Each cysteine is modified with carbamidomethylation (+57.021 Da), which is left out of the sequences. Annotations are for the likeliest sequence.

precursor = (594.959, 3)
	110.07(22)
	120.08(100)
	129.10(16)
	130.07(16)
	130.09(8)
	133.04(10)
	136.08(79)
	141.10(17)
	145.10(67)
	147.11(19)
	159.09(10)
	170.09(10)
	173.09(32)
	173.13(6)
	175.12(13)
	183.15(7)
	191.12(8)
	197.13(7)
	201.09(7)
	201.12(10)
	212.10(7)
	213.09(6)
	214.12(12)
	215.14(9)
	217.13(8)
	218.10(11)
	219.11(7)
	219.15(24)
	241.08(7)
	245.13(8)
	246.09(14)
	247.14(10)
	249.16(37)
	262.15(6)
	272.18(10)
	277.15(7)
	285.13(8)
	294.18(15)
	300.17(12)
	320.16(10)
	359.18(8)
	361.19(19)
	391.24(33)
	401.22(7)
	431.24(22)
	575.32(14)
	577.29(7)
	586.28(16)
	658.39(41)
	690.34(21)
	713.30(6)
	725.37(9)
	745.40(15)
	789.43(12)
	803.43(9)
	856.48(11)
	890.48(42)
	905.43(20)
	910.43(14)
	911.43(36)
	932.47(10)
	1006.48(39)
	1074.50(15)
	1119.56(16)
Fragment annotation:
- 147.11: y1
- 294.18: y2
- 431.24: y3
- 745.40: y6
- 905.43: y7
- 1006.48: y8
- 1119.56: y9
- 173.09: b2
- 320.16: b3
- 129.10: y1-H2O
- 130.09: y1-NH3
- 277.15: y2-NH3
- 401.22: b4-H2O
- 145.10: a2
- 359.18: NML internal
- 361.19: FVN internal
- 110.07: immonium H
- 120.08: immonium F
- 133.04: immonium C(cam)
Best match: TAFVNMLTCSQVHFK - 0.99
Calculated mass: 1781.8593 Da
Matched intensity: 40%
Cleavages seen: 9 of 14
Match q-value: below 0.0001
Precursor neutral mass: 1781.855 Da
Residues the ladder does not order: T1-A2, V4-M6, S10-V12

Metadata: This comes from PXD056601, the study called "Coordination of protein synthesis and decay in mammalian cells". The specimen is from Mus musculus. Peptides were generated by digestion with trypsin. Fragment spectra were generated by HCD and measured on Orbitrap Exploris 480.